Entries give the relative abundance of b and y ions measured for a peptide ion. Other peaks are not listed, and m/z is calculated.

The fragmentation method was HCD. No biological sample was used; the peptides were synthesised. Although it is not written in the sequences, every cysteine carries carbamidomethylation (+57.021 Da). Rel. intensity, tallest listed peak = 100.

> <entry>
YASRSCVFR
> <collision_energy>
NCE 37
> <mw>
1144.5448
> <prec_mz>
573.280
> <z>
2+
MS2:
(175.1190,100) "y1"
(235.1077,30) "b2"
(322.1874,15) "y2"
(412.7134,5) "y6 2+"
(421.2558,5) "y3"
(456.2294,8) "y7 2+"
(478.2408,9) "b4"
(491.7480,12) "y8 2+"
(565.2729,13) "b5"
(581.2864,13) "y4"
(668.3185,57) "y5"
(725.3035,26) "b6"
(824.3719,28) "b7"
(971.4404,22) "b8"
END

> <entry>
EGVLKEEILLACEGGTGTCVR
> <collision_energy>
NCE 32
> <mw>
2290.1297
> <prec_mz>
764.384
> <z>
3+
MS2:
(175.1190,15) "y1"
(187.0713,3) "b2"
(268.1365,2) "y4 2+"
(286.1397,7) "b3"
(434.2180,7) "y3"
(449.7477,4) "b8 2+"
(506.2897,8) "b9 2+"
(527.3188,3) "b5"
(535.2657,6) "y4"
(548.7291,3) "y10 2+"
(562.8317,4) "b10 2+"
(592.2872,35) "y5"
(598.3503,3) "b11 2+"
(656.3614,3) "b6"
(693.3348,14) "y6"
(750.3563,30) "y7"
(785.4039,12) "b7"
(807.3777,100) "y8"
(898.4880,36) "b8"
(936.4203,53) "y9"
(1011.5721,50) "b9"
(1096.4510,41) "y10"
(1124.6561,7) "b10"
(1167.4882,29) "y11"
(1195.6932,11) "b11"
(1280.5721,4) "y12"
END

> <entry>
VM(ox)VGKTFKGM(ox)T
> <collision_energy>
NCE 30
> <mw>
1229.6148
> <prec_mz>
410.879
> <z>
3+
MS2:
(120.0655,51) "y1"
(247.1111,100) "b2"
(266.1516,2) "b5 2+"
(267.1009,9) "y2"
(316.6754,4) "b6 2+"
(324.1224,13) "y3"
(346.1795,15) "b3"
(350.6703,3) "y6 2+"
(390.2097,8) "b7 2+"
(403.2010,9) "b4"
(414.7178,15) "y7 2+"
(443.2286,42) "y8 2+"
(452.2173,34) "y4"
(482.7679,3) "b9 2+"
(492.7628,58) "y9 2+"
(566.2805,84) "y10 2+"
(599.2858,56) "y5"
(700.3334,57) "y6"
(828.4284,8) "y7"
(885.4499,39) "y8"
(984.5182,2) "y9"
END

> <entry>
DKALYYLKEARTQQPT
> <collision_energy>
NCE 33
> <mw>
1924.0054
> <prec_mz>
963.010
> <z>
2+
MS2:
(120.0655,5) "y1"
(217.1183,44) "y2"
(244.1292,25) "b2"
(315.1663,46) "b3"
(345.1768,4) "y3"
(428.2504,41) "b4"
(574.2831,3) "y5"
(586.3251,4) "y10 2+"
(591.3137,31) "b5"
(667.8568,7) "y11 2+"
(726.8959,3) "b12 2+"
(730.3842,17) "y6"
(749.3884,12) "y12 2+"
(754.3770,24) "b6"
(790.9252,16) "b13 2+"
(801.4213,57) "y7"
(805.9305,16) "y13 2+"
(841.4490,25) "y14 2+"
(854.9545,78) "b14 2+"
(867.4611,17) "b7"
(903.4809,7) "b15 2+"
(905.4965,25) "y15 2+"
(930.4639,76) "y8"
(995.5560,7) "b8"
(1058.5588,100) "y9"
(1124.5986,8) "b9"
(1171.6429,82) "y10"
(1334.7063,76) "y11"
(1351.7368,4) "b11"
(1497.7697,34) "y12"
(1610.8536,4) "y13"
END

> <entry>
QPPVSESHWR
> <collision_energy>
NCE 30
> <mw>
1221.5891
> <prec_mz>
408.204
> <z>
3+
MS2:
(175.1190,12) "y1"
(226.1186,2) "b2"
(249.6322,16) "y3 2+"
(293.1483,23) "y4 2+"
(357.6695,3) "y5 2+"
(361.1983,34) "y2"
(401.1855,33) "y6 2+"
(450.7198,17) "y7 2+"
(498.2572,19) "y3"
(499.2462,52) "y8 2+"
(547.7725,3) "y9 2+"
(585.2892,36) "y4"
(714.3318,14) "y5"
(801.3638,100) "y6"
(900.4323,23) "y7"
(997.4850,2) "y8"
END

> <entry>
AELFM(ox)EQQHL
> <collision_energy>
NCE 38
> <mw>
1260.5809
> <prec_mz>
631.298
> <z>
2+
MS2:
(201.0870,100) "b2"
(269.1608,54) "y2"
(314.1711,16) "b3"
(397.2194,7) "y3"
(401.1816,3) "y6 2+"
(525.2780,8) "y4"
(654.3206,19) "y5"
(801.3560,22) "y6"
(948.4244,14) "y7"
(1061.5084,3) "y8"
END

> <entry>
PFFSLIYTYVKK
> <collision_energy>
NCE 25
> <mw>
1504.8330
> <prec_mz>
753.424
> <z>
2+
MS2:
(147.1128,14) "y1"
(245.1284,100) "b2"
(275.2078,24) "y2"
(374.2762,9) "y3"
(392.1969,44) "b3"
(479.2289,27) "b4"
(537.3395,14) "y4"
(557.8290,2) "y9 2+"
(592.3130,37) "b5"
(631.3632,28) "y10 2+"
(638.3872,22) "y5"
(704.8974,30) "y11 2+"
(705.3970,54) "b6"
(801.4505,76) "y6"
(868.4603,9) "b7"
(914.5346,76) "y7"
(969.5081,7) "b8"
(1027.6187,29) "y8"
(1114.6506,59) "y9"
(1132.5714,4) "b9"
(1231.6398,11) "b10"
(1261.7191,98) "y10"
(1359.7347,3) "b11"
(1408.7875,17) "y11"
END

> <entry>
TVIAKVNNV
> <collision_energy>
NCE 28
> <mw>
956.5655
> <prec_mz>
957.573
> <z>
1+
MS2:
(201.1234,20) "b2"
(314.2074,33) "b3"
(385.2445,39) "b4"
(445.2405,2) "y4"
(513.3395,28) "b5"
(573.3355,33) "y5"
(612.4079,100) "b6"
(644.3726,38) "y6"
(726.4509,28) "b7"
(757.4567,18) "y7"
(840.4938,23) "b8"
END

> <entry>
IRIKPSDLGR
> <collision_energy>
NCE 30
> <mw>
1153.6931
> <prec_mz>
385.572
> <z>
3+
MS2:
(173.1159,1) "y3 2+"
(175.1190,50) "y1"
(232.1404,32) "y2"
(256.1894,6) "b4 2+"
(270.1924,43) "b2"
(304.7158,31) "b5 2+"
(322.6718,48) "y6 2+"
(345.2245,100) "y3"
(348.2318,5) "b6 2+"
(383.2765,16) "b3"
(386.7192,3) "y7 2+"
(405.7452,13) "b7 2+"
(460.2514,55) "y4"
(462.2873,2) "b8 2+"
(490.7980,1) "b9 2+"
(511.3715,86) "b4"
(521.3118,3) "y9 2+"
(547.2834,86) "y5"
(644.3362,43) "y6"
(810.4832,2) "b7"
END

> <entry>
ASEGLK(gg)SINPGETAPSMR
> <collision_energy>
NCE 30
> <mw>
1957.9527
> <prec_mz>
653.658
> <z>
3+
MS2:
(159.0764,18) "b2"
(175.1190,9) "y1"
(245.6257,12) "y4 2+"
(288.1190,3) "b3"
(345.1405,8) "b4"
(393.1915,5) "y3"
(458.2245,5) "b5"
(473.2266,97) "y9 2+"
(490.2442,100) "y4"
(530.2480,8) "y10 2+"
(561.2814,46) "y5"
(649.3228,3) "b12 2+"
(662.3290,82) "y6"
(700.3624,18) "b6"
(751.3750,13) "y13 2+"
(787.3945,10) "b7"
(791.3716,37) "y7"
(836.4278,5) "y15 2+"
(848.3931,47) "y8"
(900.4785,10) "b8"
(945.4459,89) "y9"
(1014.5214,19) "b9"
(1059.4888,15) "y10"
(1172.5729,5) "y11"
(1259.6049,6) "y12"
END

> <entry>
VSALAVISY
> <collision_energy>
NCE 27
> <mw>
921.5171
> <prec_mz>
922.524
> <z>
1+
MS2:
(258.1448,6) "b3"
(269.1132,7) "y2"
(371.2289,14) "b4"
(382.1973,4) "y3"
(442.2660,100) "b5"
(481.2657,2) "y4"
(541.3344,81) "b6"
(552.3028,1) "y5"
(654.4185,17) "b7"
(741.4505,4) "b8"
END

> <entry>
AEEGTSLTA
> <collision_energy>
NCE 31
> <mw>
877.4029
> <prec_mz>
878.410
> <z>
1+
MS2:
(191.1026,39) "y2"
(201.0870,100) "b2"
(304.1867,6) "y3"
(330.1296,42) "b3"
(387.1510,24) "b4"
(391.2187,2) "y4"
(488.1987,23) "b5"
(492.2664,2) "y5"
(549.2878,3) "y6"
(575.2308,22) "b6"
(678.3304,3) "y7"
(688.3148,11) "b7"
(789.3625,9) "b8"
END

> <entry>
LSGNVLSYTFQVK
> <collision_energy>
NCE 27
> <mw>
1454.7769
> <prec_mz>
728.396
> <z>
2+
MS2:
(147.1128,5) "y1"
(201.1234,11) "b2"
(246.1812,4) "y2"
(258.1448,1) "b3"
(372.1878,12) "b4"
(374.2398,5) "y3"
(471.2562,27) "b5"
(521.3082,8) "y4"
(584.3402,8) "b6"
(622.3559,11) "y5"
(671.3723,2) "b7"
(671.8537,2) "y12 2+"
(785.4192,21) "y6"
(834.4356,1) "b8"
(872.4512,73) "y7"
(985.5353,100) "y8"
(1084.6038,15) "y9"
(1198.6466,4) "y10"
(1210.6102,1) "b11"
(1255.6681,13) "y11"
(1309.6787,2) "b12"
(1342.7002,8) "y12"
END